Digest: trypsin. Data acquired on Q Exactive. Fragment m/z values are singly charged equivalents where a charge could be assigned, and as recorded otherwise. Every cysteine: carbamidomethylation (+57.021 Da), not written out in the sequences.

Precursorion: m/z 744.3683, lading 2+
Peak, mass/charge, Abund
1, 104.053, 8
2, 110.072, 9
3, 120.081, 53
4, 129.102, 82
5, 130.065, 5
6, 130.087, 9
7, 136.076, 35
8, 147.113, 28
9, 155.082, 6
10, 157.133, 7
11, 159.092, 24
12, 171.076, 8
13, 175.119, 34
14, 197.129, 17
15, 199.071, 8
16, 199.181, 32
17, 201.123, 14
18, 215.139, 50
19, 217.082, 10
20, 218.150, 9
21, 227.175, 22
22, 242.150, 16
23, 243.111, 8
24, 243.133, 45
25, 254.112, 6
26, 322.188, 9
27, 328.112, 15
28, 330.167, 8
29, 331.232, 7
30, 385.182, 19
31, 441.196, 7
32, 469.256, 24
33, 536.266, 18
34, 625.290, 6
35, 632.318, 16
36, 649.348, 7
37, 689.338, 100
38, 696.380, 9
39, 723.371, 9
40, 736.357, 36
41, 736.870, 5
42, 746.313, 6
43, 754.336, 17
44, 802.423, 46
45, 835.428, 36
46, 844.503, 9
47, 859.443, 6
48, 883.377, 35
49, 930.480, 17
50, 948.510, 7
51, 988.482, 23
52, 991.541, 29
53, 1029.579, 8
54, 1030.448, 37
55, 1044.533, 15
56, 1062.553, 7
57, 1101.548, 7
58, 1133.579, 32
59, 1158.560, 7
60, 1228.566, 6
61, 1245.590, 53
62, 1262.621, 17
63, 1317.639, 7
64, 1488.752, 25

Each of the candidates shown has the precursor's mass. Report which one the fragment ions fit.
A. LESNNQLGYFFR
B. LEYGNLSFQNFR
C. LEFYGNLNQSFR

Option: A; peptide: LESNNQLGYFFR. The b and y ion matches total 12 for A, 4 for B and 4 for C.

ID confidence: confident, 99%
Annotated peaks: 175.12: y1, 322.19: y2, 469.26: y3, 632.32: y4, 689.34: y5, 802.42: y6, 930.48: y7, 1044.53: y8, 1158.56: y9, 1245.59: y10, 243.13: b2, 330.17: b3, 1228.57: y10-NH3, 215.14: a2, 199.07: int ES-H2O, 217.08: int ES, 242.15: int QL, 120.08: imm(F), 136.08: imm(Y)